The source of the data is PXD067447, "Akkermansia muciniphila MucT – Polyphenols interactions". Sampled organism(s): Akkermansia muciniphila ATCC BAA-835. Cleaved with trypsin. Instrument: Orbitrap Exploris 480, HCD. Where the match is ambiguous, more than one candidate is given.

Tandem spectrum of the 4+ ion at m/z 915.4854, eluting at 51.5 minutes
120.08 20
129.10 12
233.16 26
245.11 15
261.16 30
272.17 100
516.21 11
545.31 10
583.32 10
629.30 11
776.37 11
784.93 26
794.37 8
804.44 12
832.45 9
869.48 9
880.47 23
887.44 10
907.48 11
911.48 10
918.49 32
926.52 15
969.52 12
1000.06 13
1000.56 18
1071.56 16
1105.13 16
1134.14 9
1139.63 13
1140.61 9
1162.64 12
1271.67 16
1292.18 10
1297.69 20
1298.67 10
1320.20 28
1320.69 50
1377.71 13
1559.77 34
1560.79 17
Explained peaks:
mz,ion
545.31,y5
969.52,y9
1139.63,y11 +GI
926.52,y18++
1000.06,y19++ +F
1105.13,y21++ +PL
1320.20,y27++
880.47,y27+++
261.16,b2 +FL
794.37,b7
129.10,y1-H2O
776.37,b7-H2O
233.16,a2
120.08,imm F
1000.56,y19++ iso1
1320.69,y27++ iso1
Candidates, best first:
* FLISECTLIGGDSGGPLFDLSGKLVGIHSSIGPMLK - fairly confident, 90%
Modified residues: none
Molecular formula: C165H268N40O49S2
Calculated mass: 3657.9150 Da
Precursor error: -0.7 ppm
Explained intensity: 42%
Backbone bonds with an ion: 9 of 35
Protein match: Peptidase S1 and S6 chymotrypsin/Hap (Amuc_0176, B2ULX6)
Position in protein: 163-198
Taxon: Akkermansia muciniphila
Observed mass: 3657.912 Da